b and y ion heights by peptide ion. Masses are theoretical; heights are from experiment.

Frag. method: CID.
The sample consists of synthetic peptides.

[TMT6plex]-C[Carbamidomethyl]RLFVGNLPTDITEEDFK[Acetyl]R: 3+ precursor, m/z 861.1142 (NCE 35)
273.655|2.0 = b2^2
481.776|2.0 = b6^2
492.293|16.0 = y3
538.797|32.0 = b7^2
540.272|8.0 = y8^2
546.302|3.0 = b2
595.339|26.0 = b8^2
607.320|8.0 = y4
643.866|3.0 = b9^2
659.386|5.0 = b3
694.390|7.0 = b10^2
696.836|7.0 = y11^2
736.362|9.0 = y5
751.903|100.0 = b11^2
753.378|30.0 = y12^2
806.454|3.0 = b4
808.445|18.0 = b12^2
810.399|1.0 = y13^2
838.910|2.0 = y14^2
865.405|2.0 = y6
888.444|1.0 = y15^2
905.523|4.0 = b5
923.490|12.0 = b14^2
961.978|2.0 = y16^2
962.544|3.0 = b6
966.453|21.0 = y7
988.011|3.0 = b15^2
1018.520|1.0 = y17^2
1045.525|25.0 = b16^2
1076.587|8.0 = b7
1079.537|27.0 = y8
1096.571|2.0 = y18^2
1119.059|2.0 = b17^2
1189.671|11.0 = b8
1194.564|8.0 = y9
1204.112|4.0 = b18^2
1295.611|5.0 = y10
1392.664|19.0 = y11

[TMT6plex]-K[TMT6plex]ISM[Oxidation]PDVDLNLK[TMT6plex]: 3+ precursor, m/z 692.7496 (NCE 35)
376.276|25.0 = y1
394.276|25.0 = b3^2
467.793|37.5 = b4^2
489.360|25.0 = y2
573.833|100.0 = b6^2
603.403|62.5 = y3
623.367|25.0 = b7^2
680.881|75.0 = b8^2
716.487|50.0 = y4
737.423|37.5 = b9^2
794.444|37.5 = b10^2
831.514|25.0 = y5
850.987|25.0 = b11^2
930.582|37.5 = y6
934.580|12.5 = b4
1142.662|25.0 = y8

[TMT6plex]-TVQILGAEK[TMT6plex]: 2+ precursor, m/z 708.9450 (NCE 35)
331.218|29.0 = b1
376.276|45.0 = y1
430.286|30.0 = b2
505.318|24.0 = y2
558.345|83.0 = b3
576.355|20.0 = y3
633.377|100.0 = y4
671.429|68.0 = b4
746.461|93.0 = y5
784.513|66.0 = b5
841.534|23.0 = b6
859.545|46.0 = y6
912.572|22.0 = b7
987.604|42.0 = y7
1041.614|32.0 = b8
1086.672|32.0 = y8

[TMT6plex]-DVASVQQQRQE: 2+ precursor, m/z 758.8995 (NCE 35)
344.672|8.7 = y5^2
345.197|76.1 = b1
432.220|8.7 = y3
444.266|41.3 = b2
501.752|2.2 = y8^2
515.303|58.7 = b3
560.279|13.0 = y4
586.805|4.3 = y10^2
602.335|43.5 = b4
621.344|100.0 = b9^2
685.373|93.5 = b10^2
688.337|21.7 = y5
701.403|47.8 = b5
816.396|28.3 = y6
829.462|45.7 = b6
915.464|23.9 = y7
957.520|30.4 = b7
1002.496|52.2 = y8
1073.533|65.2 = y9
1085.579|19.6 = b8
1172.602|65.2 = y10
1241.680|2.2 = b9

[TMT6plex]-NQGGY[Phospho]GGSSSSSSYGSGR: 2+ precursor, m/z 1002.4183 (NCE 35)
319.172|10.0 = y3
344.213|43.0 = b1
376.194|59.0 = y4
472.272|82.0 = b2
487.712|11.0 = y10^2
529.293|60.0 = b3
539.257|44.0 = y5
586.315|56.0 = b4
588.250|27.0 = y13^2
626.289|86.0 = y6
709.765|6.0 = y14^2
713.321|96.0 = y7
766.786|43.0 = y16^2
800.353|47.0 = y8
829.344|91.0 = b5
830.815|13.0 = y17^2
886.366|94.0 = b6
887.385|86.0 = y9
943.387|76.0 = b7
974.417|90.0 = y10
1061.449|12.0 = y11
1118.471|37.0 = y12
1175.492|64.0 = y13
1378.547|20.0 = b12
1418.522|27.0 = y14
1475.543|40.0 = y15
1532.565|100.0 = y16
1628.643|18.0 = b14
1660.624|18.0 = y17
1685.664|26.0 = b15
1829.718|13.0 = b17

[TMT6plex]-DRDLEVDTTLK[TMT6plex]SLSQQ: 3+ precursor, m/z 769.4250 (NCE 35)
251.153|5.0 = b2^2
275.135|2.0 = y2
308.666|33.0 = b3^2
345.197|5.0 = b1
362.167|7.0 = y3
365.208|3.0 = b4^2
429.730|18.0 = b5^2
475.251|1.0 = y4
479.264|12.0 = b6^2
501.298|8.0 = b2
536.777|100.0 = b7^2
562.283|6.0 = y5
567.340|2.0 = y8^2
587.301|10.0 = b8^2
616.325|14.0 = b3
617.864|4.0 = y9^2
637.825|18.0 = b9^2
694.367|17.0 = b10^2
724.912|2.0 = y11^2
729.409|2.0 = b4
845.975|7.0 = y13^2
858.452|15.0 = b5
872.996|70.0 = b11^2
903.488|3.0 = y14^2
916.512|32.0 = b12^2
919.541|24.0 = y6
957.520|7.0 = b6
973.054|76.0 = b13^2
981.539|1.0 = y15^2
1016.570|39.0 = b14^2
1032.625|11.0 = y7
1072.547|17.0 = b7
1080.599|46.0 = b15^2
1133.673|5.0 = y8
1173.595|2.0 = b8
1234.720|31.0 = y9
1274.643|2.0 = b9
1349.747|4.0 = y10
1387.727|2.0 = b10
1448.816|1.0 = y11
1690.943|5.0 = y13

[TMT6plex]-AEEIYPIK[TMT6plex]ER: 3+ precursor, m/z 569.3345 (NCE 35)
175.119|12.5 = y1
301.207|6.2 = b1
304.162|1.6 = y2
331.213|1.6 = y3^2
430.250|17.2 = b2
436.282|45.3 = y5^2
517.813|14.1 = y6^2
559.292|42.2 = b3
574.355|6.2 = y7^2
638.877|26.6 = y8^2
661.419|4.7 = y3
672.377|54.7 = b4
701.921|34.4 = b8^2
703.398|15.6 = y9^2
766.442|100.0 = b9^2
774.503|98.4 = y4
835.440|28.1 = b5
871.556|26.6 = y5
1034.620|4.7 = y6
1045.577|1.6 = b7

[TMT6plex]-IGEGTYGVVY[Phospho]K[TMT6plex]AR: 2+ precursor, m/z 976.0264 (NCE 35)
343.254|29.0 = b1
400.276|20.0 = b2
529.318|76.0 = b3
551.305|2.0 = y7^2
586.340|21.0 = b4
603.414|10.0 = y3
632.836|3.0 = y8^2
683.360|1.0 = y9^2
687.387|31.0 = b5
711.871|5.0 = y10^2
776.392|8.0 = y11^2
804.903|28.0 = y12^2
846.444|27.0 = y4
850.451|53.0 = b6
853.452|15.0 = b11^2
888.971|62.0 = b12^2
907.472|89.0 = b7
945.512|100.0 = y5
1006.541|32.0 = b8
1044.580|11.0 = y6
1101.602|54.0 = y7
1105.609|22.0 = b9
1264.665|24.0 = y8
1348.639|9.0 = b10
1365.713|11.0 = y9
1422.734|45.0 = y10
1551.777|3.0 = y11
1608.798|26.0 = y12
1705.897|8.0 = b11
1776.934|15.0 = b12

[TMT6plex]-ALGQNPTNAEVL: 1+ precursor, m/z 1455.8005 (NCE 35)
414.291|2.0 = b2
471.313|4.0 = b3
599.371|17.0 = b4
713.414|61.0 = b5
743.393|3.0 = y7
810.467|4.0 = b6
911.515|12.0 = b7
1025.558|41.0 = b8
1042.516|1.0 = y10
1096.595|43.0 = b9
1155.600|3.0 = y11
1225.637|100.0 = b10
1324.706|82.0 = b11